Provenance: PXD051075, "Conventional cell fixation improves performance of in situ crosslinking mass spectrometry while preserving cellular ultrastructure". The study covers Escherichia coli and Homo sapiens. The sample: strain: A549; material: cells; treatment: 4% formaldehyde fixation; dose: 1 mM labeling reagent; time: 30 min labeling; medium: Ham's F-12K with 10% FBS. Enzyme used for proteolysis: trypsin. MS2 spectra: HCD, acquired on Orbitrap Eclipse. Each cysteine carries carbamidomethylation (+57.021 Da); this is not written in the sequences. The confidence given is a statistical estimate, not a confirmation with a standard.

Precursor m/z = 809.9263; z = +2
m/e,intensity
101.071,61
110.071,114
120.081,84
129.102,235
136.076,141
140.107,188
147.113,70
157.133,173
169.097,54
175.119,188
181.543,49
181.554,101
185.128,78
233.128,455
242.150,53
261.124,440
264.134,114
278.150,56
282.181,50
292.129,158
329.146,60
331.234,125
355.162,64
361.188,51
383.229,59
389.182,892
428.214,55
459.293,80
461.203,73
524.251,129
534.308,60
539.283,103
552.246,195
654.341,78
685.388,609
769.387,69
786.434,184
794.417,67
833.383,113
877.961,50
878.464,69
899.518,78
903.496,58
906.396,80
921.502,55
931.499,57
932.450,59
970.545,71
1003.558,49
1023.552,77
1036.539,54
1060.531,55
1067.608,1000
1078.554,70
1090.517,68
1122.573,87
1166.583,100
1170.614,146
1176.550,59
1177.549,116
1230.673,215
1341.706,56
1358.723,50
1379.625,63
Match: PYQYPALTPEQK[Propionyl]K (90%)
Error: -1.4 ppm | Intensity explained: 68% | Cleavages seen: 9 of 12 | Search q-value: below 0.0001 | Source protein: Fructose-bisphosphate aldolase A (ALDOA, P04075) | Protein positions: 2-14 | Species: Homo sapiens | Observed mass: 1617.838 Da | Residues whose order the peaks leave open: P1-Y2, P5-A6, P9-E10
Annotated peaks:
imm Q 101.071
y1-H2O 129.102
imm Y 136.076
y1 147.113
AL-CO internal 157.133
PA internal 169.097
AL internal 185.128
a2 233.128
b2 261.124
YQ-CO internal 264.134
PAL internal 282.181
YQ internal 292.129
y2 331.234
PEQ internal 355.162
a3 361.188
PALT internal 383.229
b3 389.182
y3 459.293
a4 524.251
y9++ 534.308
PEQK[Propionyl] internal 539.283
b4 552.246
y5 685.388
y6 786.434
y7 899.518
y9 1067.608
y10 1230.673
y11-NH3 1341.706
y11 1358.723